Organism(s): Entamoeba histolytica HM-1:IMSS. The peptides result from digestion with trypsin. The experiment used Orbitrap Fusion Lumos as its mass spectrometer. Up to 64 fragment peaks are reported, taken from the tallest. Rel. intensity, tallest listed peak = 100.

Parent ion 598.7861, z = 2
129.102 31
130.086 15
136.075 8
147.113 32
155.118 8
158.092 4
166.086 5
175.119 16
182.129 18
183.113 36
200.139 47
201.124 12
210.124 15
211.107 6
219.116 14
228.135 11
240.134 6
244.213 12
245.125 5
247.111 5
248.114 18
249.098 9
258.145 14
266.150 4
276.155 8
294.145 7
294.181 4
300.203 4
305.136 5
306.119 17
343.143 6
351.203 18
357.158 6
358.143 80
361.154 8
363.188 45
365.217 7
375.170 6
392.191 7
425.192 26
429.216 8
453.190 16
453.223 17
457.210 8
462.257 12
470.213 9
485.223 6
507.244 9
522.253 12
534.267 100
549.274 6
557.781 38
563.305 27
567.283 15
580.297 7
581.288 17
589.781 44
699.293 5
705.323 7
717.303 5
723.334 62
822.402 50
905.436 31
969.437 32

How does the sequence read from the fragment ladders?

Converting the precursor at m/z 598.7861 (2+) to neutral mass gives 1195.558 Da.

Take water plus a proton (19.018) as the start and read the y series from the C-terminus:
y1 147.113: +128.095 = K
y2 276.155: +129.042 = E
y3 363.188: +87.033 = S
y4 462.257: +99.069 = V
y5 563.305: +101.048 = T
y6 723.334: +160.029 = C(+57.02)
y7 822.402: +99.068 = V
y8 969.437: +147.035 = M(+15.99)
Between the last y ion and the whole peptide (MH+): 227.13 = a gap, perhaps A + R, or L/I + N, or Q + V

b series, reading in from the N-terminus, initial value a proton (1.007):
b2 228.135: +227.128 = a gap, perhaps A + R, or L/I + N, or Q + V
b3 375.170: +147.035 = M(+15.99)

What the steps support is <gap 227.128>M[Oxidation]VC[Carbamidomethyl]TVSEK; they leave the rest open.

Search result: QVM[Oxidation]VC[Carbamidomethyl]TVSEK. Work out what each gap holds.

Gap 227.128 -> QV (227.127)
The whole peptide comes to 1195.558 Da, against 1195.558 measured.

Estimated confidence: near certain, 99%
Interpreted peaks:
mz,ion
129.10,y1-H2O
130.09,y1-NH3
147.11,y1
183.11,internal-TV-H2O
200.14,a2
201.12,internal-TV
210.12,b2-H2O
211.11,b2-NH3
219.12,internal-VM[Oxidation]-CO
228.14,b2
247.11,internal-VM[Oxidation]
258.15,y2-H2O
276.16,y2
343.14,internal-VC[Carbamidomethyl]T-H2O
357.16,b3-H2O
358.14,b3-NH3
361.15,internal-VC[Carbamidomethyl]T
363.19,y3
375.17,b3
453.22,y8-CH4SO(2+)
457.21,b4-NH3
462.26,y4
485.22,y8(2+)
563.31,y5
589.78,p-H2O(2+)
705.32,y6-H2O
717.30,b6-H2O
723.33,y6
822.40,y7
905.44,y8-CH4SO
969.44,y8